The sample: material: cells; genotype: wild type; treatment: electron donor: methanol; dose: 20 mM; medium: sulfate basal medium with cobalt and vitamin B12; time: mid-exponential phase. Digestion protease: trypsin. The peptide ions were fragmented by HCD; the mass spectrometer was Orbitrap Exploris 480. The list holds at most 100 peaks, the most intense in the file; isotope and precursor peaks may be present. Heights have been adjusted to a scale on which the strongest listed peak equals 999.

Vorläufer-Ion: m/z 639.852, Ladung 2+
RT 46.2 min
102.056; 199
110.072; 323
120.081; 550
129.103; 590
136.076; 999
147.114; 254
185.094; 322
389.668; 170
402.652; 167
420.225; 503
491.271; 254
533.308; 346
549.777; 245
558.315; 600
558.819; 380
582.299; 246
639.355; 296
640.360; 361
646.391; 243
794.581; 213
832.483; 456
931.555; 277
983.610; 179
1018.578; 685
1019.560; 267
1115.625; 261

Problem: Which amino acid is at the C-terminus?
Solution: Lysine (K)

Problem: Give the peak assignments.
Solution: {"147.114": "y1 +K", "420.225": "y3 +WS", "533.308": "y4 +L", "646.391": "y5 +L", "832.483": "y6 +W", "931.555": "y7 +V", "1018.578": "y8 +S", "1115.625": "y9 +P", "558.315": "y9++", "129.103": "y1-H2O", "185.094": "int PS", "136.076": "imm. Y", "558.819": "y9++ M+1"}

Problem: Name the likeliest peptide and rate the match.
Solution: YPSVWLLWSK
Chance of being right: 99%
Alternatives: none

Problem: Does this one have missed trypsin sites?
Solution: Zero.

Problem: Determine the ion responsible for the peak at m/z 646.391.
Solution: m/z 646.391 is identified as y5, representing the last 5 residues (LLWSK), charge 1+.